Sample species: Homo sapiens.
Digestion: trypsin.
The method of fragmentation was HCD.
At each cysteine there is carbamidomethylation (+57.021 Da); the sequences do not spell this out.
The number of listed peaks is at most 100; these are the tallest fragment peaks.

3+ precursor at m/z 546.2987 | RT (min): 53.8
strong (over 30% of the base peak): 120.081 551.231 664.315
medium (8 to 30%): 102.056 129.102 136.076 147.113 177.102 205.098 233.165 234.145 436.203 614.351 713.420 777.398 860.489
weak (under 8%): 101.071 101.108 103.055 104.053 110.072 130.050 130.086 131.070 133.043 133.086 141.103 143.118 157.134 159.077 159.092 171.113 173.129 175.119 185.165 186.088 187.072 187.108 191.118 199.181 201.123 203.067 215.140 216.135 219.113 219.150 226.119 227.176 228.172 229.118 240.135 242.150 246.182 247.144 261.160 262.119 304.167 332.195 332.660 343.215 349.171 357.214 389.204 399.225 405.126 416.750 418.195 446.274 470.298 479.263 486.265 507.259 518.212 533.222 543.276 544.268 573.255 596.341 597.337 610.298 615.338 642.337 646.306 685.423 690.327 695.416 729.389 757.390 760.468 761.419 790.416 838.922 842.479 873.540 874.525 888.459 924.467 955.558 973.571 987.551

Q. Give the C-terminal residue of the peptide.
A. The residue is lysine (K).

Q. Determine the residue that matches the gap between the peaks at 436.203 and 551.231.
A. Subtraction gives 115.028, which matches the residue mass of aspartate (D) (115.027).

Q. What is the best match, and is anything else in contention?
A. VKLEGSVFLLDSDSK (99%)

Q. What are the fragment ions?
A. 101.108 is imm(K); 102.056 is imm(E); 120.081 is imm(F); 129.102 is y1-H2O; 130.086 is y1-NH3; 147.113 is y1; 159.077 is EG-CO internal; 187.072 is EG internal; 187.108 is SV internal; 199.181 is LL-CO internal; 201.123 is LD-CO internal; 203.067 is DS internal; 216.135 is y2-H2O; 219.150 is VF-CO internal; 227.176 is LL internal; 228.172 is b2; 229.118 is LD internal; 233.165 is FL-CO internal; 234.145 is y2; 247.144 is VF internal; 261.160 is FL internal; 332.660 is y6 2+; 349.171 is y3; 357.214 is b7 2+; 389.204 is y7 2+; 405.126 is DSDS internal; 418.195 is y4-H2O; 436.203 is y4; 470.298 is b4; 533.222 is y5-H2O; 551.231 is y5; 596.341 is b6-H2O; 614.351 is b6; 646.306 is y6-H2O; 664.315 is y6; 685.423 is a7; 695.416 is b7-H2O; 713.420 is b7; 777.398 is y7; 842.479 is b8-H2O; 860.489 is b8; 924.467 is y8; 955.558 is b9-H2O; 973.571 is b9

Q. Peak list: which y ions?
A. y1, y2, y3, y4, y5, y6, y7 and y8.